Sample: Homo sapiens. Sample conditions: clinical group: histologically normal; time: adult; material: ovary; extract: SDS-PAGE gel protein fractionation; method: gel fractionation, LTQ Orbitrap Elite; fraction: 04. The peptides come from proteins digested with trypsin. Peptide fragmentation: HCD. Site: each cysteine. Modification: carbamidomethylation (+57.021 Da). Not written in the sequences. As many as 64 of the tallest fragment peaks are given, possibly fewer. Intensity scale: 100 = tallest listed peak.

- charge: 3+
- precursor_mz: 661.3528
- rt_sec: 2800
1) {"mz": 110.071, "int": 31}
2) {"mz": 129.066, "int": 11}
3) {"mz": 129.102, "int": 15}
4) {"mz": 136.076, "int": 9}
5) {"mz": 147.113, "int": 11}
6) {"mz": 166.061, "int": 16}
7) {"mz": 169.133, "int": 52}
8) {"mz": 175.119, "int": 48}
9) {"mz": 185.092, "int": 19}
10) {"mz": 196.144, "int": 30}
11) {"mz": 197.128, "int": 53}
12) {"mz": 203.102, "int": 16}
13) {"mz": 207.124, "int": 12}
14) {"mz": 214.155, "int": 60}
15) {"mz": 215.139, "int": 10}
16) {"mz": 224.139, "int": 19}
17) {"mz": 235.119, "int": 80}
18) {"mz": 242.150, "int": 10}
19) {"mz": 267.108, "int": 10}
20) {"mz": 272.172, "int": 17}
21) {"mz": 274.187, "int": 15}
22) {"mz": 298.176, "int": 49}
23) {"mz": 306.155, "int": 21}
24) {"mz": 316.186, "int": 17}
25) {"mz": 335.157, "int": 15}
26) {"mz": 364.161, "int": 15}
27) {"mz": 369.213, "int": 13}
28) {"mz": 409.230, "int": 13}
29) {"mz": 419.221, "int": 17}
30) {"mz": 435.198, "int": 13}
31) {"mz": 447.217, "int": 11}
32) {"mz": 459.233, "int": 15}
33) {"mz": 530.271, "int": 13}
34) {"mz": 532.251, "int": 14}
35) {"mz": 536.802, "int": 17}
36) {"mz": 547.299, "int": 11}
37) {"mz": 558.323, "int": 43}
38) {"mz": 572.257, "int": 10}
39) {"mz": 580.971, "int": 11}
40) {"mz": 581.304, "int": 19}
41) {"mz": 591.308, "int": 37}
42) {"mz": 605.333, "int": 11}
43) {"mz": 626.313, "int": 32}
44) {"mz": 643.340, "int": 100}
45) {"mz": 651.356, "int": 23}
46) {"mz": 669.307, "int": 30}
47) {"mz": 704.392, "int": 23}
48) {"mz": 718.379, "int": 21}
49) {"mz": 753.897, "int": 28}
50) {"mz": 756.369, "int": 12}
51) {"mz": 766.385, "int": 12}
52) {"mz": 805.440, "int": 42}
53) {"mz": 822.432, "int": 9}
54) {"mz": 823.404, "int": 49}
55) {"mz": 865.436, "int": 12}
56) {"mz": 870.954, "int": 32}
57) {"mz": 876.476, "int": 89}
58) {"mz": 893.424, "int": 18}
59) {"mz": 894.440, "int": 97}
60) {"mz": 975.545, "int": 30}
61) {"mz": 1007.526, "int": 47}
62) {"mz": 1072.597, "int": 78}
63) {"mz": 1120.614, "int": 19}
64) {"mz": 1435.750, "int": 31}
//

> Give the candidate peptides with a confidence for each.
QLPHAPEHPVATLSTVER (near certain)

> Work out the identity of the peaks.
y1 175.119 | y5 591.308 | y6 704.392 | y7 805.440 | y8 876.476 | y9 975.545 | y10 1072.597 | y10++ 536.802 | y11++ 605.333 | y13 1435.750 | y13++ 718.379 | y14++ 753.897 | y15++ 822.432 | y16++ 870.954 | y16+++ 580.971 | b2 242.150 | b5 547.299 | b2-H2O 224.139 | b4-NH3 459.233 | b5-NH3 530.271 | b7-NH3 756.369 | b8-NH3 893.424 | b8-NH3++ 447.217 | a2 214.155 | internal PV-CO 169.133 | internal PV 197.128 | internal PH-CO 207.124 | internal TL 215.139 | internal PH 235.119 | internal EH 267.108 | internal PHA 306.155 | internal PEH 364.161 | internal PVAT 369.213 | internal HAPE 435.198 | internal PHAPE 532.251 | internal PHAPEH 669.307 | immonium H 110.071 | y16+++ isotope 581.304